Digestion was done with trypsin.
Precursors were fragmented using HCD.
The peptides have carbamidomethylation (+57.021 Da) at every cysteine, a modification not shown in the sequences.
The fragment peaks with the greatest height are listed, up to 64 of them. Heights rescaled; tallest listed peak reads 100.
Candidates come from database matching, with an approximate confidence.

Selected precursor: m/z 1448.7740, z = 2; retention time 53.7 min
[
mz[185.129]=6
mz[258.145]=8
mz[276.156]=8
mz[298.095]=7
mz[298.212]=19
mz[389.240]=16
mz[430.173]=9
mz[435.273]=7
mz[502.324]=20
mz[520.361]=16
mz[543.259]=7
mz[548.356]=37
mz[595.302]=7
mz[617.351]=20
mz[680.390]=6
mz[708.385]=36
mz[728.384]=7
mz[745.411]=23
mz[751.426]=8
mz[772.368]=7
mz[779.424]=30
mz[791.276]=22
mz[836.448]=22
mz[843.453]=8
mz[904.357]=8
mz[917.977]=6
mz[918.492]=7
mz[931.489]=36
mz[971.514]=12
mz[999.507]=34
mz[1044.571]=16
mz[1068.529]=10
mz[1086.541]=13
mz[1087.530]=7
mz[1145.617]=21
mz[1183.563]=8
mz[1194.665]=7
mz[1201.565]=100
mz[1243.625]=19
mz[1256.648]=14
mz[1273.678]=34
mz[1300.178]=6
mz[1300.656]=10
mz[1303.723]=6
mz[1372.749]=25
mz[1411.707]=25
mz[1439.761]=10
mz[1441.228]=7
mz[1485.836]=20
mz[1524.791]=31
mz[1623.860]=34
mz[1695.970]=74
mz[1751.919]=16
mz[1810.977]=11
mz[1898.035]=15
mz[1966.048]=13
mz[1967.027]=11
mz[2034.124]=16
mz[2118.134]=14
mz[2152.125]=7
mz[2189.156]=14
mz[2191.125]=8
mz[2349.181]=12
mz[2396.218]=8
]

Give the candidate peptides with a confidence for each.
LAIIHCAGYSDPILVQTLWQDIIEK, probability 0.99

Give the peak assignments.
mz,ion
185.13,b(2)+
258.15,y(2)-H2O+
276.16,y(2)+
298.10,internal HC
298.21,b(3)+
389.24,y(3)+
430.17,internal WQD
435.27,internal AIIH
502.32,y(4)+
520.36,a(5)+
543.26,internal LWQD
548.36,b(5)+
617.35,y(5)+
680.39,a(6)+
708.39,b(6)+
728.38,y(6)-NH3+
745.41,y(6)+
751.43,a(7)+
779.42,b(7)+
836.45,b(8)+
917.98,b(17)-H2O++
931.49,y(7)+
971.51,a(9)+
999.51,b(9)+
1044.57,y(8)+
1068.53,b(10)-H2O+
1086.54,b(10)+
1145.62,y(9)+
1183.56,b(11)-H2O+
1201.57,b(11)+
1243.63,y(21)++
1256.65,y(10)-NH3+
1273.68,y(10)+
1372.75,y(11)+
1411.71,b(13)+
1439.76,precursor-H2O++
1485.84,y(12)+
1524.79,b(14)+
1623.86,b(15)+
1695.97,y(14)+
1751.92,b(16)+
1898.04,y(16)+
1966.05,b(18)+
2152.13,b(19)+
2189.16,y(19)+
2349.18,y(20)+

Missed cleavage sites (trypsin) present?
None were missed.

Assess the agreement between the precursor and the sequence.
Theoretical m/z = 1448.7675, thus error = +4.5 ppm.

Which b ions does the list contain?
b2, b3, b5, b6, b7, b8, b9, b10, b11, b13, b14, b15, b16, b18 and b19.